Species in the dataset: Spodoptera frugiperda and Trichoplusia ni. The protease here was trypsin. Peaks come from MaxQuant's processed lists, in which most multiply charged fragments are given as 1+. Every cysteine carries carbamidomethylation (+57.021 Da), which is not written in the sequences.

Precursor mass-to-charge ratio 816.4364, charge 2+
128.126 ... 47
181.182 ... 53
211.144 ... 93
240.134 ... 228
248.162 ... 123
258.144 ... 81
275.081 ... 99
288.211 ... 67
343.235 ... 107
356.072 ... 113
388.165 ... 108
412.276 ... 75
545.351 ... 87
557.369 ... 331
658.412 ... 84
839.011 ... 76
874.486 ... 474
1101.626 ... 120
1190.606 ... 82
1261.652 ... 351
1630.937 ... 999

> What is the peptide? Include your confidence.
ISGICNISETPLVTK
Estimated confidence: high
Alternative assignments: none in contention

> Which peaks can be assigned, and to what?
211.144 (int PL); 240.134 (b3-H2O); 248.162 (y2); 258.144 (b3); 275.081 (int CN); 388.165 (int ICN); 557.369 (y5); 658.412 (y6); 874.486 (y8); 1101.626 (y10); 1261.652 (y11)

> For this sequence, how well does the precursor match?
The calculated value is m/z 816.4373, and the resulting error is -1.1 ppm.

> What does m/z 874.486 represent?
Ion: y8. m/z: 874.486. Corresponds to the last 8 residues (SETPLVTK), charge 1+.

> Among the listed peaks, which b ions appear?
b3.

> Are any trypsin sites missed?
It has none.